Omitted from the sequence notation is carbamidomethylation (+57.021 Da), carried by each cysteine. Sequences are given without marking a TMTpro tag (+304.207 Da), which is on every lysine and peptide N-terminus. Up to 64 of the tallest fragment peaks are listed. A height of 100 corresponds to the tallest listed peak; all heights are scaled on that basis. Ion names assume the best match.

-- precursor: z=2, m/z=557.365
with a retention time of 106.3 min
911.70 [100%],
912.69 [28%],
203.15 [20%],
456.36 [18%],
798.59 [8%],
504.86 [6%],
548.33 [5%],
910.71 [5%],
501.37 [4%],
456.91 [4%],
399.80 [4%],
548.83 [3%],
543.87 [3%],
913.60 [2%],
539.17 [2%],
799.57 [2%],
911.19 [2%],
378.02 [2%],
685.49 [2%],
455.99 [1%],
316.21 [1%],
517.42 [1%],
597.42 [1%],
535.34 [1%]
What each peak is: y2 +PS 203.15; y3 +L 316.21; b2 +VL 517.42; b4 +PA 685.49; b5 +L 798.59; b6 +L 911.70; parent-H2O++ 548.33; b5 M+1 799.57; b6 M+1 912.69
Suggested sequence: VLPALLPS
How sure: 99%
Alternative assignments: none
Modified residues: only the fixed ones
Molecular formula: C47[13C]7H93N9[15N]2O13
Observed mass: 1112.715 Da
Order not fixed by the main ion series: V1-L2, P3-A4, P7-S8

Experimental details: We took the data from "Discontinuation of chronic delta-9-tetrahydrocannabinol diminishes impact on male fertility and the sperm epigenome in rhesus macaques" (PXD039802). Sample organism: Macaca mulatta. Conditions of this sample: run type: fraction series; material: seminal fluid; mixed conditions: pre-THC, moderate THC, heavy THC and post-discontinuation samples plus pooled reference. Protease: trypsin. The instrument in this experiment was Orbitrap Fusion. Expect fragment mass errors of up to 0.5 m/z.